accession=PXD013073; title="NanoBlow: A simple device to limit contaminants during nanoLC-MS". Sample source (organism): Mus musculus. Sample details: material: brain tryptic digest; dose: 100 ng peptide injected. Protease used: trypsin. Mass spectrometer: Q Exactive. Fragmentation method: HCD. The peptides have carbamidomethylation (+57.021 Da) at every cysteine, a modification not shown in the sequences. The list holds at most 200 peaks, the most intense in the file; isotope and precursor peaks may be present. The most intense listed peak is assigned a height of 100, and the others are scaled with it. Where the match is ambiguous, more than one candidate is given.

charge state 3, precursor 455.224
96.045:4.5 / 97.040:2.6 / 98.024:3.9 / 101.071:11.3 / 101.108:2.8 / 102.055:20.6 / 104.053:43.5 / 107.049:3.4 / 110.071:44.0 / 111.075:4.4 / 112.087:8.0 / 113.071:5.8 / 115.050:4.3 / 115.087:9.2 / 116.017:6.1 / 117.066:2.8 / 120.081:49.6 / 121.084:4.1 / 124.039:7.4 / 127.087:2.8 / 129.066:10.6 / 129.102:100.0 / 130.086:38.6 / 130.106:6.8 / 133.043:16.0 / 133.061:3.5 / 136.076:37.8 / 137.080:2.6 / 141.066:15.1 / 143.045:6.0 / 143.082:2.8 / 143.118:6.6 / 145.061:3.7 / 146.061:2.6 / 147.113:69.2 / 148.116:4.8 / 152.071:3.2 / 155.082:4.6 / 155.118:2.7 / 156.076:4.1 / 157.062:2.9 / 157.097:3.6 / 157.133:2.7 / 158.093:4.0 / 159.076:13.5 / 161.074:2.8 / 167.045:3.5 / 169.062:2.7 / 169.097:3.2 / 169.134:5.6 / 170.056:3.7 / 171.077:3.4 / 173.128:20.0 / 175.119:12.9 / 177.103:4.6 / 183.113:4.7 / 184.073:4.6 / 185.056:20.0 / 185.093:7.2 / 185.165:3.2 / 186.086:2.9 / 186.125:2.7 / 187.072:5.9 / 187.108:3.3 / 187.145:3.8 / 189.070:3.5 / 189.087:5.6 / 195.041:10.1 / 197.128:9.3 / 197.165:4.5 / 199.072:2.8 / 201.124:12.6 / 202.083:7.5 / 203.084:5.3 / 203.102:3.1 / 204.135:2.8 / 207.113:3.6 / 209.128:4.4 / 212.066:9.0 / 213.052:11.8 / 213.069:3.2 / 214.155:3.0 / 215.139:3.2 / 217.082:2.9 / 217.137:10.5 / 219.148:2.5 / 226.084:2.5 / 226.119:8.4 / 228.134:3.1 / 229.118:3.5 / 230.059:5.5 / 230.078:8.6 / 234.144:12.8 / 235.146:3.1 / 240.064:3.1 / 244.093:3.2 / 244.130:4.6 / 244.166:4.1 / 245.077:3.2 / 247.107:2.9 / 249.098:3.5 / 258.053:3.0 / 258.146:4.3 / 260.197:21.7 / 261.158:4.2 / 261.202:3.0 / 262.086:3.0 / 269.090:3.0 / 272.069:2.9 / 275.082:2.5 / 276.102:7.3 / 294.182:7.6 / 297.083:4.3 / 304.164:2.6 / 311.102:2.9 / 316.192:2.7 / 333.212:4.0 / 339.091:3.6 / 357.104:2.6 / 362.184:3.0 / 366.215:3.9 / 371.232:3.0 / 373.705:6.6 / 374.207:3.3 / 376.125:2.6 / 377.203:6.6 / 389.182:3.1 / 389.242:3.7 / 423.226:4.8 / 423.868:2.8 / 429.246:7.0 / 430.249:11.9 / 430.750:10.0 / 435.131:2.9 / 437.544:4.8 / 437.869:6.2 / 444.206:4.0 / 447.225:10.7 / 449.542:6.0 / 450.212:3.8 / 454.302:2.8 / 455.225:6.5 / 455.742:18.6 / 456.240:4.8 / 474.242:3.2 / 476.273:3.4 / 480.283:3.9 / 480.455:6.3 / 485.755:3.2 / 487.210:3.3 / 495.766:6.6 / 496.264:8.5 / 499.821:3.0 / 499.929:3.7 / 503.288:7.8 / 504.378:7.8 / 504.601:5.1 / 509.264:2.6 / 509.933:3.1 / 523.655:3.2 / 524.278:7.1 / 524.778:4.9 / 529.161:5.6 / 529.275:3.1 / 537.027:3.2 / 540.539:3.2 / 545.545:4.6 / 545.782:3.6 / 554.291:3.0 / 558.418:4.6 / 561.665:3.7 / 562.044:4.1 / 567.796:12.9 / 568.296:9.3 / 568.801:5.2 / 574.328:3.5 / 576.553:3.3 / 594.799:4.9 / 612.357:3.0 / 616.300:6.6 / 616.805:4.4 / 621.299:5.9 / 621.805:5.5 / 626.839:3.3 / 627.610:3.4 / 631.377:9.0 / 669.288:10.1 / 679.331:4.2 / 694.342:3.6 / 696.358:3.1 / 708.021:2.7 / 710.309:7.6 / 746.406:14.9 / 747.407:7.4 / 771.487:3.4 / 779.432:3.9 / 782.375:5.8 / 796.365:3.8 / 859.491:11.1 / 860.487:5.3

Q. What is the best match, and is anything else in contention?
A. DNSGMIDKNELK (0.99)

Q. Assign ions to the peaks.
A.
147.113	y1
260.197	y2
389.242	y3
503.288	y4
631.377	y5
316.192	y5²⁺
746.406	y6
373.705	y6²⁺
859.491	y7
430.249	y7²⁺
495.766	y8²⁺
524.278	y9²⁺
567.796	y10²⁺
230.078	b2
129.102	y1-H2O
130.086	y1-NH3
371.232	y3-H2O
616.300	y11-NH3²⁺
212.066	b2-H2O
213.052	b2-NH3
357.104	b4-NH3
202.083	a2
449.542	precursor-NH3³⁺
455.225	precursor³⁺
276.102	int. SGM
101.108	immonium K
102.055	immonium E
104.053	immonium M
130.106	y1-H2O 13C
148.116	y1 13C
213.069	b2-H2O 13C
261.202	y2 13C
374.207	y6²⁺ 13C
430.750	y7²⁺ 13C
524.778	y9²⁺ 13C
568.296	y10²⁺ 13C
568.801	y10²⁺ 13C2
616.805	y11-NH3²⁺ 13C
747.407	y6 13C
860.487	y7 13C

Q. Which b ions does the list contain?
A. b2.

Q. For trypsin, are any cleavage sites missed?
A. 1 left uncut: after K8.

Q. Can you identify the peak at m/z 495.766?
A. You are looking at y8²⁺ at m/z 495.766, which corresponds to the last 8 residues (MIDKNELK), charge 2+.

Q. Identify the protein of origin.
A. Programmed cell death protein 6 (Pdcd6, P12815), residues 105 to 116.